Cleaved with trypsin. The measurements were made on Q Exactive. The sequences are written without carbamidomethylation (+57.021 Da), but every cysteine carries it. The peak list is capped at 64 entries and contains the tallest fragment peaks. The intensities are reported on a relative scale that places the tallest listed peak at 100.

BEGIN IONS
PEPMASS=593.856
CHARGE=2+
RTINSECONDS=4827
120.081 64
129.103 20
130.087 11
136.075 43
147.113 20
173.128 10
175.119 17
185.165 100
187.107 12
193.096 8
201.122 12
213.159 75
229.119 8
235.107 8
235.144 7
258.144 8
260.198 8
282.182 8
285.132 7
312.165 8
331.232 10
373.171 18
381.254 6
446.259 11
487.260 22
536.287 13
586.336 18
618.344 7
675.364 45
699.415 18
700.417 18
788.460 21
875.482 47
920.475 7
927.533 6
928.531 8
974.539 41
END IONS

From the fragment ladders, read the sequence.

Precursor: m/z 593.856; charge: 2+; neutral mass: 1185.697 Da.

y ladder from the C-terminus, baseline water + proton = 19.018:
y1 147.113: +128.095 = K
y2 260.198: +113.085 = L/I
y3 331.232: +71.034 = A
y4 446.259: +115.027 = D
y6 618.344: +172.085 = a gap, perhaps A + T
y7 675.364: +57.020 = G
y8 788.460: +113.096 = L/I
y9 875.482: +87.022 = S
y10 974.539: +99.057 = V
Last y ion to whole peptide (MH+): 212.17 = a gap, perhaps L/I + V

What the steps support is <212.17>VSLG<172.085>DALK; they leave the rest open. L = Leu or Ile.

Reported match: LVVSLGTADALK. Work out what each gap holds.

LV accounts for the 212.17 gap (calc. 212.152).
TA accounts for the 172.085 gap (calc. 172.085).
Whole peptide: calculated 1185.697 Da, measured 1185.697.

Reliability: firm, 99%
Marked peaks: 129.103 (y1-H2O) | 130.087 (y1-NH3) | 147.113 (y1) | 173.128 (internal SL-CO) | 185.165 (a2) | 187.107 (internal VS) | 201.122 (internal SL) | 213.159 (b2) | 260.198 (y2) | 331.232 (y3) | 381.254 (b4-H2O) | 446.259 (y4) | 618.344 (y6) | 675.364 (y7) | 788.460 (y8) | 875.482 (y9) | 974.539 (y10)
Another precursor seems to contribute: SGIDILVGTPGR, 2+, precursor 592.84. Ions: 175.119 (y1) | 258.144 (b3) | 373.171 (b4) | 487.260 (y5) | 699.415 (y7)